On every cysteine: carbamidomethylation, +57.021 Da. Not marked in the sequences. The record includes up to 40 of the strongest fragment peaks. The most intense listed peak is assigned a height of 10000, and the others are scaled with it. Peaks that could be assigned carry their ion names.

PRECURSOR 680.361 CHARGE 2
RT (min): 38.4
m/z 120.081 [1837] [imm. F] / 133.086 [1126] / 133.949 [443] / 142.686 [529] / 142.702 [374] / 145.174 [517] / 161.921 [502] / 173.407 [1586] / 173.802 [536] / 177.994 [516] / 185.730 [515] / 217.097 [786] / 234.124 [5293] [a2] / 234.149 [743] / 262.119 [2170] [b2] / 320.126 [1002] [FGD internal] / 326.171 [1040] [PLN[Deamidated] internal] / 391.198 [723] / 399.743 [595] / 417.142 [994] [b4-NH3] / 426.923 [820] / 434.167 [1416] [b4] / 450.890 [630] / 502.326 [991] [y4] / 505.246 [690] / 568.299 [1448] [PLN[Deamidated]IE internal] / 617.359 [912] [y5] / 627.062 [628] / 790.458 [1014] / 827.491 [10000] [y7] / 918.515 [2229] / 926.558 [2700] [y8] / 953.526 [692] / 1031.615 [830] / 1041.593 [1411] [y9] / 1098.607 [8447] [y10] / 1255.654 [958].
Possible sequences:
1. NFGDVPLN[Deamidated]IELK [98%]
Cleavages seen: 6 of 11; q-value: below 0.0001; From protein: Inositol-3-phosphate synthase (ino1, A0A0D8FT57); Position in protein: 282-293; Precursor neutral mass: 1358.707 Da; Residues the ladder does not order: N1-F2, P6-L7, I9-K12

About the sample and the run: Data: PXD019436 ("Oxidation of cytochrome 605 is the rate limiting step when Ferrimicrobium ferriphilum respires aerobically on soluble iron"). Organism(s): Ferrimicrobium acidiphilum DSM 19497. Sample details: strain: DSM 19497; material: cells. Proteolysis: trypsin. The mass spectrometer used was Orbitrap Fusion, with HCD as the fragmentation method.